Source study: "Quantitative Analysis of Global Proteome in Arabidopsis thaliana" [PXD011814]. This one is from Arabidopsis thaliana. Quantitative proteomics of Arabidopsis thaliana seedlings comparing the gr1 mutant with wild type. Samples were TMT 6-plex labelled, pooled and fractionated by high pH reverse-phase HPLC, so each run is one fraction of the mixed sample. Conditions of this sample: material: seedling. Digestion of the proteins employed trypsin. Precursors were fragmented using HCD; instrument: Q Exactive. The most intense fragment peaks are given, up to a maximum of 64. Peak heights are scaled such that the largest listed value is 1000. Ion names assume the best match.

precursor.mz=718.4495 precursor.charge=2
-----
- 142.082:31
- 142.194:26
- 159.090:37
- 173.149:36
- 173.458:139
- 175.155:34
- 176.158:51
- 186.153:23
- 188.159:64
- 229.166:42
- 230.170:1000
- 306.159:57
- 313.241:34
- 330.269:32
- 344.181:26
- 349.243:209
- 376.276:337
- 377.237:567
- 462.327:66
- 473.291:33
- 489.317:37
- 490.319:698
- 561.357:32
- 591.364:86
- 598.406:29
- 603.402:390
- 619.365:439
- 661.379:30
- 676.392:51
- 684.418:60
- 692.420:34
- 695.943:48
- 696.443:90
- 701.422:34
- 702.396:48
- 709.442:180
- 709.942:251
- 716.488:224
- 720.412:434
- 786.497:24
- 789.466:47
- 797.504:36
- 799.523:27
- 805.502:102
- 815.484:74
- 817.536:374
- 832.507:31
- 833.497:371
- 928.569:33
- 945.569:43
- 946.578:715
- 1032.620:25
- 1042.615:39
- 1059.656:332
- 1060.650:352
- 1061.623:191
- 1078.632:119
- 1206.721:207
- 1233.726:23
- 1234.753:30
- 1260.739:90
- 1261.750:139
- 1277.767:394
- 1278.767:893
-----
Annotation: 376.28 y1, 603.40 y3, 716.49 y4, 817.54 y5, 1059.66 y7, 377.24 b1, 490.32 b2, 619.37 b3, 720.41 b4, 833.50 b5, 946.58 b6, 473.29 y2-17, 799.52 y5-18, 702.40 b4-18, 815.48 b5-18, 928.57 b6-18, 1042.62 b7-18, 349.24 a1, 462.33 a2, 591.36 a3, 692.42 a4, 805.50 a5, 709.44 parent-18^2, 709.94 parent-17^2, 344.18 LET internal, 230.17 whole tag
Proposed sequence: [TMT6plex]-FLETLLNK[TMT6plex] - secure
PTMs: a TMT 6/10/11-plex tag on the N-terminus and a TMT 6/10/11-plex tag on K8
Calculated monoisotopic mass: 1434.8852 Da
Precursor mass error: -0.5 ppm
Neutral mass: 1434.884 Da
Residues the ladder does not order: none